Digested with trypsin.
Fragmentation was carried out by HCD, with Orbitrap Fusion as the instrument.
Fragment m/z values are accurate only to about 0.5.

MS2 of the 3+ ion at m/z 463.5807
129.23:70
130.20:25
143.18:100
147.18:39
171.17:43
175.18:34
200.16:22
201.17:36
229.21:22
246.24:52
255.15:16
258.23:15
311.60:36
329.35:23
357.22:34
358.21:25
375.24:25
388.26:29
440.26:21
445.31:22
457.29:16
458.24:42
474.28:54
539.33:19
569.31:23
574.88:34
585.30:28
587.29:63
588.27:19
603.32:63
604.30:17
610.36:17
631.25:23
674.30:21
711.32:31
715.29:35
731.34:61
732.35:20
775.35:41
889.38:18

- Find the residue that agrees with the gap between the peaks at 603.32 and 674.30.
  Delta = 70.98; match: alanine (A) (residue mass 71.04).

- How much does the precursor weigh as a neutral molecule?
  1387.720 Da = 3 × (m/z − 1.00728).

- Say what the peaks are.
  147.18 [y1 +K], 246.24 [y2 +V], 375.24 [y3 +E], 474.28 [y4 +V], 603.32 [y5 +E], 674.30 [y6 +A], 731.34 [y7 +G], 631.25 [y12^2+], 715.29 [b7], 585.30 [y5-H2O], 440.26 [b4-H2O], 569.31 [b5-H2O], 357.22 [y3-H2O or y7-H2O^2+], 457.29 [y4-NH3 or y9-H2O^2+], 458.24 [b4 or b9^2+], 587.29 [b5 or y11^2+], 604.30 [y5 13C], 732.35 [y7 13C]

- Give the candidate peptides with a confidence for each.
  - KSLEEAGAEVEVK, probability 0.99

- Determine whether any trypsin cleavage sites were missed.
  Yes, 1; the enzyme did not cut after K1.

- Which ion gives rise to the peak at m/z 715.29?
  The m/z 715.29 peak is b7, meaning the first 7 residues (KSLEEAG), charge 1+.

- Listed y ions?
  y1, y2, y3, y4, y5, y6, y7 and y12.